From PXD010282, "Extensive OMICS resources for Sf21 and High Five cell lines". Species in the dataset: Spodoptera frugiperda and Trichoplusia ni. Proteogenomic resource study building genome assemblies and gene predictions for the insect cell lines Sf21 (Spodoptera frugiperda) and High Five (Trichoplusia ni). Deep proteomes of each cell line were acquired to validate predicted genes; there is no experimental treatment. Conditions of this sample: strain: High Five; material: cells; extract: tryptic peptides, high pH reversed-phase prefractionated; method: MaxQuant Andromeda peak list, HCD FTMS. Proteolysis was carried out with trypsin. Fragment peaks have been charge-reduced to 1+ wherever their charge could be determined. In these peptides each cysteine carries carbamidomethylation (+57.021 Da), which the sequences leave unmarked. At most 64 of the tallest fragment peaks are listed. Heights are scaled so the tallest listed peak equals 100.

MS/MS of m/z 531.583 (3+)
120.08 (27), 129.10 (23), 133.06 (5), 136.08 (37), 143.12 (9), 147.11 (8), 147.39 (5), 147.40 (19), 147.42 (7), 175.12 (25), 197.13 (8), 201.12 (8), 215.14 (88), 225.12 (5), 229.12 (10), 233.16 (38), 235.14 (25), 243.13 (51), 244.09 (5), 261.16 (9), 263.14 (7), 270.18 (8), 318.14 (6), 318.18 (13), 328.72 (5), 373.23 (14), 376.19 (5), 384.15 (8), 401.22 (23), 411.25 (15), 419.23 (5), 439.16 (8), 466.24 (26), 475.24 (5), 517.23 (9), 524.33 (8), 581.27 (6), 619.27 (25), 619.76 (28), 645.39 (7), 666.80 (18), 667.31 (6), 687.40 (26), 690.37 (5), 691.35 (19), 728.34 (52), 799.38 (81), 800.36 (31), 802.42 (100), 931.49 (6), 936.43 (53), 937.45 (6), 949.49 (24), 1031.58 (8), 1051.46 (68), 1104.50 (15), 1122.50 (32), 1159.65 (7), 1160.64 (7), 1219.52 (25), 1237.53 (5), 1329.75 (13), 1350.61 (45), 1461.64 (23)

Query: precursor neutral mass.
1591.727 Da, the result of (m/z minus 1.00728) times 3.

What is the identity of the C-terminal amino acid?
Arginine [R].

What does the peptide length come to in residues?
13 residues long.

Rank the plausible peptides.
LEIDAN[+0.9840]HAFDQYR - 98%

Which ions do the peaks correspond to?
- a2, 215.14
- y6, 799.38
- y8, 1051.46
- y7, 936.43
- y5, 728.34
- b2, 243.13
- y11, 1350.61
- Y immonium, 136.08
- y9, 1122.50
- b11-NH3^2, 619.76
- F immonium, 120.08
- y3, 466.24
- y10^2, 619.27
- y10-H2O, 1219.52
- y1, 175.12
- y12-H2O, 1461.64
- y11-H2O^2, 666.80
- y9-H2O, 1104.50
- int(ID), 229.12
- y8-H2O^2, 517.23
- int(ID-CO), 201.12
- int(DAN[+0.9840]H), 439.16
- y4, 581.27
- int(DQ), 244.09
- b2-H2O, 225.12
- y10, 1237.53

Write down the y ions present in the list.
y1, y3, y4, y5, y6, y7, y8, y9, y10 and y11.

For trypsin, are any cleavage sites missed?
It has none.

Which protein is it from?
F-actin-capping protein subunit beta (LOC118271916, A0A9R0D861, Spodoptera frugiperda), residues 96 to 108 (shared; other genes: 2).

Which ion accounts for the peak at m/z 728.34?
That peak, m/z 728.34, is y5: the last 5 residues (FDQYR), charge 1+.